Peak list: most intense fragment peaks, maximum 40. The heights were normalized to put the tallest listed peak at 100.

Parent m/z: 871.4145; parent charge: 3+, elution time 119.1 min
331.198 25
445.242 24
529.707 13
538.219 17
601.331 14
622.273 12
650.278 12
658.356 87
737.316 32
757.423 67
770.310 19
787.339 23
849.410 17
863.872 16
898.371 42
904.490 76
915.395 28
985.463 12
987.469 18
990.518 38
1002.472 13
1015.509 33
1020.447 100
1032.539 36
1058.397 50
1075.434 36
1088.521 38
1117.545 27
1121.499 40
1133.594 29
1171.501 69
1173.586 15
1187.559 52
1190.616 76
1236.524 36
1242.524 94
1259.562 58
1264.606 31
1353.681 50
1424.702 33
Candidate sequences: {"QGSFHTEQC[Carbamidomethyl]LAYGTQFVGGVNPSK": 0.99}
Modifications: carbamidomethylation on C9; Calculated mass: 2611.2125 Da; Precursor mass error: +3.5 ppm; Matched intensity: 71%; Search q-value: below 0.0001; From protein: Succinate--CoA ligase [ADP-forming] subunit alpha, mitochondrial (BN1205_084010, B9PTH6); Protein positions: 50-73; Observed mass: 2611.222 Da; Order not shown by the fragments: Q1-E7, G19-V20, P22-K24
Annotated peaks:
m/z 1242.524: b11-NH3
m/z 658.356: y7
m/z 1190.616: y12
m/z 904.490: y9
m/z 1171.501: b10-NH3
m/z 757.423: y8
m/z 1259.562: b11
m/z 1353.681: y13
m/z 1058.397: b9-NH3
m/z 898.371: b8-NH3
m/z 1088.521: y20-NH3^2
m/z 1032.539: y10
m/z 1075.434: b9
m/z 1424.702: y14
m/z 1015.509: y10-NH3
m/z 1133.594: y11
m/z 915.395: b8
m/z 331.198: y3
m/z 445.242: y4
m/z 787.339: b7
m/z 770.310: b7-NH3
m/z 538.219: b9^2
m/z 849.410: y16^2
m/z 1173.586: y12-NH3
m/z 601.331: y6
m/z 529.707: b9-NH3^2

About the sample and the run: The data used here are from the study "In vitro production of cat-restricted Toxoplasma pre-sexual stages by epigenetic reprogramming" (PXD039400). Species listed for the study: Homo sapiens and Toxoplasma gondii RH. Conditions of this sample: strain: RH AP2XII-1 mAID / AP2XI-2 mAID; material: infected human foreskin fibroblast cells; genotype: AP2XII-1 and AP2XI-2 conditional double knockdown (auxin-inducible degron); treatment: indole-3-acetic acid (AP2 depletion); time: 48 h; medium: DMEM with 10% fetal bovine serum. The sample was digested using trypsin. Note that the instrument was Q Exactive HF.